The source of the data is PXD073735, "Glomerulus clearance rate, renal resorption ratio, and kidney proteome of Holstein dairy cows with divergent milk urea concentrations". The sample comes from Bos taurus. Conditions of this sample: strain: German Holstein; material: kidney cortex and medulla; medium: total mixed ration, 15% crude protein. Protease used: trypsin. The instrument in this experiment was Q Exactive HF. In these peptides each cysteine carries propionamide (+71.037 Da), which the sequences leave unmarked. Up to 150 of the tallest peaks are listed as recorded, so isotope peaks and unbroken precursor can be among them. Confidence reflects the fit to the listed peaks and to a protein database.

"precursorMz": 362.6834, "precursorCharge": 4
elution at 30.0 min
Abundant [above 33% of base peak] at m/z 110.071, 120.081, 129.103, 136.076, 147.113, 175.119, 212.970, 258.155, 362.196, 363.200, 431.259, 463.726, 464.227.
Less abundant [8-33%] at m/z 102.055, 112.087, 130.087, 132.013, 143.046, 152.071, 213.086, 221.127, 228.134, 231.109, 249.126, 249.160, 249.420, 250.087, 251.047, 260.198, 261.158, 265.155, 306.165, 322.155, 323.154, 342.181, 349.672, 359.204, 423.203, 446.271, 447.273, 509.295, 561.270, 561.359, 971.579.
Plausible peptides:
- RQFEHLDVTM(ox)R	secure
PTMs: oxidation on M10
Elemental formula: C61H98N20O19S
Calculated mass: 1446.7038 Da
Mass error: +0.5 ppm
Explained intensity: 39%
Bonds covered: 5 of 10
From protein: Formimidoyltransferase-cyclodeaminase (FTCD, A0A3Q1MBB6)
Position in protein: 466-476
Species: Bos taurus
Observed mass: 1446.704 Da
Residues the ladder does not order: R1-H5, L6-D7
Peak assignments: 102.06: immonium E; 110.07: immonium H; 112.09: immonium R-NH3; 120.08: immonium F; 175.12: y1; 258.16: y2-CH4SO; 322.16: y2; 349.67: b5++; 359.20: y3-CH4SO; 423.20: y3; 463.73: b7++; 464.23: b7++ isotope